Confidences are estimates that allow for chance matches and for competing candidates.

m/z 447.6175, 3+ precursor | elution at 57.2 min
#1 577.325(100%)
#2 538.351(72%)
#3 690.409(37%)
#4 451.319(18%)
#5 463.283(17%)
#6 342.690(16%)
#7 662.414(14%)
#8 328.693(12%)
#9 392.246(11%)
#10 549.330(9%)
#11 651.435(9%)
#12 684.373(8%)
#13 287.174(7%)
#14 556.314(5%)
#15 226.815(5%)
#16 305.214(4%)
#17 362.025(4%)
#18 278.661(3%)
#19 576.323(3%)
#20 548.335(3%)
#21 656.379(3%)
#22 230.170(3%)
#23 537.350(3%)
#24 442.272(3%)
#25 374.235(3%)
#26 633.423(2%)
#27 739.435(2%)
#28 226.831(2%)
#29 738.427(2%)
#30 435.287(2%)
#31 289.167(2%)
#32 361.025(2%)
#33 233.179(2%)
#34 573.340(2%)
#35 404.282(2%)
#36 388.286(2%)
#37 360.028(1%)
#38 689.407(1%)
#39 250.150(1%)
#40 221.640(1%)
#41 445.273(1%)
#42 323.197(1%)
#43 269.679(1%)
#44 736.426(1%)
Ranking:
1) [TMTpro]-SANLLSK[TMTpro] [98%]
PTMs: a TMTpro tag on the N-terminus and a TMTpro tag on K7 | Precursor mass error: -1.0 ppm | Bonds covered: 6 of 6 | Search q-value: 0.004 | Taxon: Bdellovibrio bacteriovorus | Precursor neutral mass: 1339.831 Da
Identified fragments: 269.679 y2 2+, 305.214 cleaved tag, 392.246 b1, 435.287 a2, 445.273 b2-H2O, 451.319 y1, 463.283 b2, 538.351 y2, 549.330 a3, 577.325 b3, 633.423 y3-H2O, 651.435 y3, 662.414 a4, 690.409 b4

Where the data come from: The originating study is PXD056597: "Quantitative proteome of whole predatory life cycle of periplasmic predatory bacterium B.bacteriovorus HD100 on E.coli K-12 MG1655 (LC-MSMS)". Source organism: Bdellovibrio bacteriovorus HD100. Sample details: strain: HD100 and K-12 MG1655; material: cell pellet; genotype: wild type; medium: Ca/HEPES buffer. Digestion: trypsin. Data acquired on Orbitrap Fusion Lumos.